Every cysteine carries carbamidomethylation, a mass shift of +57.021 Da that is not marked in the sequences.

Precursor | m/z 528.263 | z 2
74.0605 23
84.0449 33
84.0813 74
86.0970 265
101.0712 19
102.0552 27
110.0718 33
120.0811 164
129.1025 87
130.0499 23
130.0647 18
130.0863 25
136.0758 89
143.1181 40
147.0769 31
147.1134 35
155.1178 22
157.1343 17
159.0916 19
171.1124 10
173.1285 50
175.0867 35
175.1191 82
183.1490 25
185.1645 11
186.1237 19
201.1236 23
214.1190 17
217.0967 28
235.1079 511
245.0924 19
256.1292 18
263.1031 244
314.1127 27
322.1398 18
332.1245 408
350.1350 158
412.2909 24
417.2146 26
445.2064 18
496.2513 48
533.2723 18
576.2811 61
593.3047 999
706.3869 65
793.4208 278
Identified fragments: y1 = 175.1191, y4 = 496.2513, y5 = 593.3047, y6 = 706.3869, y7 = 793.4208, b2 = 263.1031, b3 = 350.1350, y5-NH3 = 576.2811, b2-H2O = 245.0924, b3-H2O = 332.1245, b4-H2O = 445.2064, a2 = 235.1079, a3 = 322.1398, SL-CO internal = 173.1285, SL internal = 201.1236, PGT internal = 256.1292, imm T = 74.0605, imm L/I = 86.0970, imm F = 120.0811, imm Y = 136.0758
Candidates:
- DFSLPGTYR | 99%
Mods: none | Formula: C48H70N12O15 | Intensity explained: 83% | Cleavages seen: 5 of 8 | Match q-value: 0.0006 | Source protein: TRUD domain-containing protein (BJF96_g8940, A0A2J8CZ62) | Organism: Verticillium dahliae | Observed mass: 1054.511 Da

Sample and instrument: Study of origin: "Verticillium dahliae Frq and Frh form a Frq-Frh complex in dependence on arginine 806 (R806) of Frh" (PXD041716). The sample is from Verticillium dahliae JR2. Sample conditions: strain: JR2; material: mycelium; medium: simulated xylem medium; time: 2 days; extract: GFP pull-down eluate. Proteins were proteolysed with trypsin. The instrument in this experiment was Q Exactive HF. Fragments with a clear isotope pattern were recalculated as singly charged ions.